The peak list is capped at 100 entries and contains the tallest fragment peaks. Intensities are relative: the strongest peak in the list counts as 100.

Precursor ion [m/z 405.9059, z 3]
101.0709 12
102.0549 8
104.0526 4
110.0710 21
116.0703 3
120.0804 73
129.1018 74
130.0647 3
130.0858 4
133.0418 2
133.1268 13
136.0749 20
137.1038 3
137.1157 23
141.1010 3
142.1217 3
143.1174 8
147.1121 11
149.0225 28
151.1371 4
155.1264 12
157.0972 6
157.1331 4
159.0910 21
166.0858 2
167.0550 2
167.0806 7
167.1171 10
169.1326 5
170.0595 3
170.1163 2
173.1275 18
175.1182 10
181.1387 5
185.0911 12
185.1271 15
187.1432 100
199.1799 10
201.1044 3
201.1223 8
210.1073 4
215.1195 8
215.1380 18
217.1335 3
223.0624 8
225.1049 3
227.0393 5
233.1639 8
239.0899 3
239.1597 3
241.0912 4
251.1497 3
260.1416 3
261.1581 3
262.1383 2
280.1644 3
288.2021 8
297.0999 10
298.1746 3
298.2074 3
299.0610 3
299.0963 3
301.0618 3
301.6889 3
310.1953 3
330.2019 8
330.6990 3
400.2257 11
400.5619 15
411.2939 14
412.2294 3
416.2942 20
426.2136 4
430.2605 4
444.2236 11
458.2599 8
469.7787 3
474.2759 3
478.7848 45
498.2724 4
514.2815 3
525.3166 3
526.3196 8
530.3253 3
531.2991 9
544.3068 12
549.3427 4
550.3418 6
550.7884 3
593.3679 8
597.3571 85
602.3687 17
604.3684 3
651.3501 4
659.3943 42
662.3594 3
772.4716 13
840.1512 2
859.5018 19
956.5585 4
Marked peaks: 147.1121 y1 +K, 416.2942 y3 +LR, 602.3687 y4 +W, 301.6889 y4++, 659.3943 y5 +G, 330.2019 y5++, 772.4716 y6 +L, 859.5018 y7 +S, 430.2605 y7++, 956.5585 y8 +P, 478.7848 y8++, 544.3068 y9++ +M, 260.1416 b2 +KM, 444.2236 b4 +PS, 129.1018 y1-H2O, 130.0858 y1-NH3, 469.7787 y8-H2O++, 426.2136 b4-H2O, 400.2257 precursor-NH3+++, 280.1644 int. PSL-H2O, 298.1746 int. PSL, 104.0526 imm(M), 159.0910 imm(W), 400.5619 precursor-NH3+++ 13C
Peptide: KMPSLGWLRK (secure)
PTMs: none
Precursor error: +0.1 ppm
Intensity explained: 32%
Cleavages seen: 8 of 9
Protein: BCL2/adenovirus E1B 19 kDa protein-interacting protein 2 (BNIP2, Q12982)
Measured neutral mass: 1214.696 Da
Order taken from the database: L8-R9

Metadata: This sample is of Homo sapiens origin. Sample details: extract: whole proteome; method: triplex SILAC (light/medium/heavy), basic reversed-phase fractionation, Q Exactive; silac mix: light lenalidomide 1 uM, medium lenalidomide 10 uM, heavy DMSO; fraction: 24. For digestion, trypsin was used. Fragmentation: HCD.